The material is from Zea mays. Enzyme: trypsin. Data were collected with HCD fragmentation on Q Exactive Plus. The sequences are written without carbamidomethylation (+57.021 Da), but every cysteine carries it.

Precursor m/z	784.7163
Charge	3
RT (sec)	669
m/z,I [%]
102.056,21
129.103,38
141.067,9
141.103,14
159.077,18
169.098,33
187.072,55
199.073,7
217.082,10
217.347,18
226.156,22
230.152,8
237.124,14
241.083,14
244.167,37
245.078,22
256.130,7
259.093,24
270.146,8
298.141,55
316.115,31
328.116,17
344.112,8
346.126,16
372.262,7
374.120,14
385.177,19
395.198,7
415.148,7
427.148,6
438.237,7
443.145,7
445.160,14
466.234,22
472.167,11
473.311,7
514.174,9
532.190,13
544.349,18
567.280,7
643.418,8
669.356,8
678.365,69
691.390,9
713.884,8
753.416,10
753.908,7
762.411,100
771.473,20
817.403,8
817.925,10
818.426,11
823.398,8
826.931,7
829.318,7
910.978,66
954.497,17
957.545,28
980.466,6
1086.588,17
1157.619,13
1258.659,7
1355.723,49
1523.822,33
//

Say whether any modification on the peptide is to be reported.
No, nothing to report.

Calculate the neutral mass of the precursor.
In daltons, 2351.127, from (m/z − 1.00728) × 3.

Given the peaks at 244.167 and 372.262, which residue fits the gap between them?
Gap: 128.095 | Match: lysine (K) | Residue mass: 128.095

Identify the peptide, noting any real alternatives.
ADEESPAEPAPTAEGEGAVATKPK
ID confidence: 99%

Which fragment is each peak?
102.056 = immonium E, 129.103 = y1-18, 141.103 = internal-PA-28, 159.077 = a2, 169.098 = internal-PA, 187.072 = b2, 199.073 = internal-ES-18, 217.082 = internal-ES, 226.156 = y2-18, 230.152 = internal-TK, 241.083 = internal-EE-18, 244.167 = y2, 245.078 = internal-DE, 256.130 = internal-SPA, 259.093 = internal-EE, 270.146 = internal-APT, 298.141 = internal-PAE, 316.115 = b3, 328.116 = internal-EES-18, 346.126 = internal-EES, 372.262 = y3, 374.120 = internal-DEE, 385.177 = internal-ESPA, 395.198 = internal-PAEP, 427.148 = b4-18, 438.237 = internal-PAPTA, 445.160 = b4, 466.234 = internal-PAEPA, 473.311 = y4, 514.174 = b5-18, 532.190 = b5, 544.349 = y5, 567.280 = internal-PAPTAE, 643.418 = y6, 669.356 = y14-18(2+), 678.365 = y14(2+), 713.884 = y15(2+), 762.411 = y16(2+), 771.473 = y8, 817.925 = y17-18(2+), 818.426 = y17-17(2+), 826.931 = y17(2+), 829.318 = b8, 910.978 = y19(2+), 954.497 = y20(2+), 957.545 = y10, 1086.588 = y11, 1157.619 = y12, 1258.659 = y13, 1355.723 = y14, 1523.822 = y16